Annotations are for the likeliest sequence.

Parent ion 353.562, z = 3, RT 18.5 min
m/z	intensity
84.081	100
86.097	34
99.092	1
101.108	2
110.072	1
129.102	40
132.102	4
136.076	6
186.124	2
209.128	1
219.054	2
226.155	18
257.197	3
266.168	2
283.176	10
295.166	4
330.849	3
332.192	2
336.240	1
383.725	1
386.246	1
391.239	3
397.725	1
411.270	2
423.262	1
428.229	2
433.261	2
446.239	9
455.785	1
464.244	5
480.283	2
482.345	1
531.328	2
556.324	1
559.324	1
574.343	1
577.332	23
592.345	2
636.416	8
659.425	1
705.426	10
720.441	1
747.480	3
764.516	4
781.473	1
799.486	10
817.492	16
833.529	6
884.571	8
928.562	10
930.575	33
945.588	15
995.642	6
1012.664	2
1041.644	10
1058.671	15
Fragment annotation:
y1 +I	132.102
y2 +Y	295.166
y3 +K	423.262
y4 +G	480.283
y5 +P	577.332
y6 +K	705.426
y7 +K	833.529
y8 +P	930.575
b2 +KP	226.155
b4 +KK	482.345
b6 +PG	636.416
b7 +K	764.516
b2-NH3	209.128
b3-H2O	336.240
b7-NH3	747.480
b8-NH3^2	455.785
a1	101.108
precursor	1058.671
int. KPG	283.176
int. KKPG	411.270
int. PGKY	446.239
K-NH3 immonium	84.081
L/I immonium	86.097
Y immonium	136.076
Match: KPKKPGKYI [high, 99%]
Modifications: none; Chemical formula: C51H87N13O11; Share of listed intensity explained: 65%; Protein's organism: Homo sapiens; Measured neutral mass: 1057.664 Da; Order taken from the database: none

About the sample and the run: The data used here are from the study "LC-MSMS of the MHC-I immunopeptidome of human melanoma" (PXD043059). Sampled organism(s): Homo sapiens. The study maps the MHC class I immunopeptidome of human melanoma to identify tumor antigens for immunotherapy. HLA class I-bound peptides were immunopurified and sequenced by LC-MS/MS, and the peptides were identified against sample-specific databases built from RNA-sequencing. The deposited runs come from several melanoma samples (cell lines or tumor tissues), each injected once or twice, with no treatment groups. These are peptides measured without any protease digest. These spectra were measured on orbitrap.